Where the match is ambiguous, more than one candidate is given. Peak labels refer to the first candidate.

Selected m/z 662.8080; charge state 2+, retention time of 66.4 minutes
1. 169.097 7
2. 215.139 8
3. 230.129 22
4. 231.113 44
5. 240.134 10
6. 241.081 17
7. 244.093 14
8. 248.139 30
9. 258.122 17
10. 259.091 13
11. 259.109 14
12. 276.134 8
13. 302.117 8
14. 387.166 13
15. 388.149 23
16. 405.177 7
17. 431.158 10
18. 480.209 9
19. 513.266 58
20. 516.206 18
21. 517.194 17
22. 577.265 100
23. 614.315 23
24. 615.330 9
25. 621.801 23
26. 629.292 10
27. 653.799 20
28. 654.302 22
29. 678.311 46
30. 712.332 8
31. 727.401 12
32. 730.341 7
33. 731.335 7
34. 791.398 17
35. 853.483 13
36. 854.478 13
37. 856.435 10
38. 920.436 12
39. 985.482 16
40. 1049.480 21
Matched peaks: int. IT (215.139), int. EE-H2O (241.081), a(2) (248.139), b(2)-H2O (258.122), int. EE (259.091), b(2)-NH3 (259.109), b(2) (276.134), int. PGM(ox) (302.117), b(3)-H2O (387.166), b(3)-NH3 (388.149), b(3) (405.177), int. PGM(ox)E (431.158), y(4) (480.209), y(5)-CH4SO (513.266), b(4)-H2O (516.206), b(4)-NH3 (517.194), y(5) (577.265), y(6)-CH4SO (614.315), b(5)-H2O (629.292), precursor-H2O²⁺ (653.799), precursor-NH3²⁺ (654.302), y(6) (678.311), y(7)-CH4SO (727.401), b(6)-H2O (730.341), b(6)-NH3 (731.335), y(7) (791.398), y(8)-CH4SO (856.435), y(8) (920.436), y(9)-CH4SO (985.482)
Candidate: QFEEITPGM(ox)EK (secure)
Chemical formula: C57H89N13O21S
Monoisotopic mass: 1323.6017 Da
Mass error: -0.2 ppm
Cleavages seen: 6 of 10
Protein: Outer membrane protein assembly factor BamE domain-containing protein (B9G79_16945, A0A1Z3NCD8)
Location: 26-36
Taxon: Bdellovibrio bacteriovorus
Neutral mass: 1323.601 Da

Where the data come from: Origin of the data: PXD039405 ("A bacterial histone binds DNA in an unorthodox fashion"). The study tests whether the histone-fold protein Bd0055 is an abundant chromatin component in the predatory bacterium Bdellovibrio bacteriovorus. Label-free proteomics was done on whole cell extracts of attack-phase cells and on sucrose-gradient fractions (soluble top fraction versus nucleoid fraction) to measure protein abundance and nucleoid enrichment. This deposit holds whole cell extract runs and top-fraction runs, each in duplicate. Experimental condition: organism: Bdellovibrio bacteriovorus; material: cells; extract: whole cell extract; method: Q Exactive, HCD, 120 min gradient. Proteins were cut into peptides with trypsin. Spectra were acquired by HCD fragmentation.